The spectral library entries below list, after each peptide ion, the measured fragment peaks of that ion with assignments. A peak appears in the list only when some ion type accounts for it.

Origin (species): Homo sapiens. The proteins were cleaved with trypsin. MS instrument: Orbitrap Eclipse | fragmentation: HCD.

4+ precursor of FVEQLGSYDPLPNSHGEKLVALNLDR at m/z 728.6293
120.080	15	imm. F
136.075	19	imm. Y
175.118	12	y1
183.149	9	internal-PL-CO
211.144	6	internal-PL
213.087	3	internal-DP
219.148	30	a2
229.118	4	internal-VE
240.098	9	internal-EQ-H2O
247.144	16	b2
258.108	8	internal-EQ
279.097	9	internal-YD
353.184	4	internal-EQL-H2O
357.176	4	internal-VEQ
371.194	6	internal-EQL
376.188	3	b3
423.152	5	internal-GSYD
504.246	12	b4
517.273	6	y4
554.973	7	y15 3+
555.302	12	y15 3+ isotope
617.330	5	b5
625.015	15	y17 3+
630.357	7	y5
674.352	3	b6
682.879	5	y12 2+
701.395	16	y6
783.423	6	y14 2+
800.462	8	y7
823.436	6	y15-NH3 2+
831.949	100	y15 2+
888.494	8	y16 2+
906.437	4	b8-H2O
913.543	7	y8
928.507	5	y17-NH3 2+
937.018	57	y17 2+
986.023	4	y18-NH3 2+
994.534	12	y18 2+
1039.478	9	b9
1076.065	6	y19 2+
1148.096	9	y21 2+
1227.693	6	y11
Chance of being right: 99%

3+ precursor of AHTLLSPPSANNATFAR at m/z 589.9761
120.080	13	imm. F
175.119	19	y1
181.109	6	a2
209.103	40	b2
264.135	10	internal-SPP-H2O
282.147	8	internal-SPP
310.151	25	b3
351.701	7	b7-H2O 2+
360.708	7	b7 2+
393.225	16	y3
405.227	13	b4-H2O
423.238	19	b4
467.226	10	internal-PPSAN
494.274	57	y4
516.252	9	y10-NH3 2+
518.307	7	b5-H2O
524.764	19	y10 2+
536.321	21	b5
564.280	19	y11-H2O 2+
564.780	24	y11-NH3 2+
565.307	48	y5
573.291	71	y11 2+
605.343	100	b6-H2O
623.354	78	b6
662.329	7	y6-NH3
679.355	41	y6
702.393	8	b7-H2O
753.381	6	b15-NH3 2+
776.374	11	y7-NH3
793.400	48	y7
847.404	7	y8-NH3
864.434	19	y8
886.479	9	b9-H2O
934.443	15	y9-NH3
951.467	43	y9
957.518	7	b10-H2O
975.530	10	b10
1031.496	28	y10-NH3
1048.521	49	y10
Chance of being right: 99%

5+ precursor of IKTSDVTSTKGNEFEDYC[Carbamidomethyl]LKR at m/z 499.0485
120.080	87	imm. F
136.075	35	imm. Y
161.091	39	internal-TS-CO
175.118	64	y1
189.086	35	internal-TS
230.150	14	internal-KT
242.185	23	b2
273.149	23	b5 2+
288.666	22	y4 2+
303.212	19	y2
304.113	20	internal-TSD
370.198	67	y5 2+
416.297	26	y3
427.712	45	y6 2+
432.209	19	internal-KTSD
483.228	47	y7-H2O 2+
492.235	38	y7 2+
520.249	28	y12 3+
527.279	14	b5-H2O
545.291	100	b5
553.930	18	y13 3+
554.264	23	y13 3+ isotope
565.767	29	y8 2+
576.326	66	y4
582.940	65	y14 3+
583.274	80	y14 3+ isotope
616.623	61	y15 3+
616.957	83	y15 3+ isotope
626.348	16	b6-H2O
644.359	39	b6
715.821	71	y11 2+
739.389	52	y5
779.868	44	y12 2+
830.396	16	y13 2+
854.415	63	y6
873.909	16	y14 2+
983.459	63	y7
1130.524	21	y8
Chance of being right: 98%

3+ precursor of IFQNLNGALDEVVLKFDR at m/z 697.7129
120.081	69	imm. F
175.119	37	y1
200.140	22	internal-NL-CO
228.135	26	internal-NL
233.165	100	a2
243.109	68	internal-QN
261.161	33	b2
276.135	41	internal-FQ
342.178	15	internal-NLN
356.195	19	internal-QNL
437.217	49	y3
438.770	12	y7 2+
560.806	13	y9 2+
561.309	15	y9 2+ isotope
565.313	50	y4
617.350	36	y10 2+
652.869	17	y11 2+
678.396	64	y5
681.378	52	y12 2+
729.887	19	y13-NH3 2+
738.400	84	y13 2+
777.467	61	y6
794.941	41	y14 2+
843.447	12	y15-NH3 2+
843.950	18	y15-NH3 2+ isotope
851.964	52	y15 2+
876.531	29	y7
906.987	22	y16-H2O 2+
907.486	53	y16-NH3 2+
915.993	27	y16 2+
989.537	12	y17 2+
1005.577	43	y8
1120.606	80	y9
1233.686	53	y10
1304.720	21	y11
1361.748	34	y12
1475.794	26	y13
Chance of being right: 99%